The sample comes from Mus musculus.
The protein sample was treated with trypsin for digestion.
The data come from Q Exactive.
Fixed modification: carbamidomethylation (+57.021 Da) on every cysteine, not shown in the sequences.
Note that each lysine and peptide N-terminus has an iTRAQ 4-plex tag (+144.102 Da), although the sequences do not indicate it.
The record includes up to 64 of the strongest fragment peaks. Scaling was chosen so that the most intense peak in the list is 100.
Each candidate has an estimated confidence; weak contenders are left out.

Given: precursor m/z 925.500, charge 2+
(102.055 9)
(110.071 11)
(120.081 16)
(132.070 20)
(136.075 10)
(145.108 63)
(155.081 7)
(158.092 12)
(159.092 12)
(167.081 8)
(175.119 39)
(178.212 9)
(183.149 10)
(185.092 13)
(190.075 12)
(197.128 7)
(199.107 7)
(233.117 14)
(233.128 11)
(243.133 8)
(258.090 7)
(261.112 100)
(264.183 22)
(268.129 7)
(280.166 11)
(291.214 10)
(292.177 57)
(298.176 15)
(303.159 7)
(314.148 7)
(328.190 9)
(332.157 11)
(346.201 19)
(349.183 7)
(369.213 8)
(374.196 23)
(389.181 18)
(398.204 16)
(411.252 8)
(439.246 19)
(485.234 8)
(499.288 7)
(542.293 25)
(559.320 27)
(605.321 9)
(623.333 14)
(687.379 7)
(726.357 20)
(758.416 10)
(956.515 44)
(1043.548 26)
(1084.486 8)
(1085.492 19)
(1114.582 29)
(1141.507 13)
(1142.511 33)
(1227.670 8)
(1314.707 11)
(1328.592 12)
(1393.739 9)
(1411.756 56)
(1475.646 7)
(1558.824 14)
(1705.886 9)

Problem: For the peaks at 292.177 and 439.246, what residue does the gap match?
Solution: A gap of 147.069 fits phenylalanine (F), residue mass 147.068.

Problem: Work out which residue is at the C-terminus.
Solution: It is arginine (R).

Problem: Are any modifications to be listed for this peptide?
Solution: None to report.

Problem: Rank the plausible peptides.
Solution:
1) FFPSLASPTAQPLSSR: 99%

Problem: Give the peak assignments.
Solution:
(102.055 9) [?]
(110.071 11) [?]
(120.081 16) [imm F]
(132.070 20) [?]
(136.075 10) [?]
(145.108 63) [tag ion]
(155.081 7) [?]
(158.092 12) [y1-NH3]
(159.092 12) [?]
(167.081 8) [internal PS-H2O]
(175.119 39) [y1]
(178.212 9) [?]
(183.149 10) [?]
(185.092 13) [internal PS]
(190.075 12) [?]
(197.128 7) [?]
(199.107 7) [internal PT]
(233.117 14) [?]
(233.128 11) [?]
(243.133 8) [?]
(258.090 7) [?]
(261.112 100) [?]
(264.183 22) [a1]
(268.129 7) [?]
(280.166 11) [internal PSL-H2O]
(291.214 10) [?]
(292.177 57) [b1]
(298.176 15) [internal PSL]
(303.159 7) [?]
(314.148 7) [?]
(328.190 9) [?]
(332.157 11) [y3-NH3]
(346.201 19) [?]
(349.183 7) [y3]
(369.213 8) [internal PSLA]
(374.196 23) [?]
(389.181 18) [?]
(398.204 16) [internal PTAQ]
(411.252 8) [a2]
(439.246 19) [b2]
(485.234 8) [?]
(499.288 7) [?]
(542.293 25) [y5-NH3]
(559.320 27) [y5]
(605.321 9) [b4-H2O]
(623.333 14) [b4]
(687.379 7) [y6]
(726.357 20) [?]
(758.416 10) [y7]
(956.515 44) [y9]
(1043.548 26) [y10]
(1084.486 8) [?]
(1085.492 19) [?]
(1114.582 29) [y11]
(1141.507 13) [?]
(1142.511 33) [?]
(1227.670 8) [y12]
(1314.707 11) [y13]
(1328.592 12) [?]
(1393.739 9) [y14-H2O]
(1411.756 56) [y14]
(1475.646 7) [?]
(1558.824 14) [y15]
(1705.886 9) [?]

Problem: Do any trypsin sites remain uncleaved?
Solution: No missed cleavages.

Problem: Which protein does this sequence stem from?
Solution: Selenoprotein V (Selenov, A0ACD6B597), residues 112 to 127.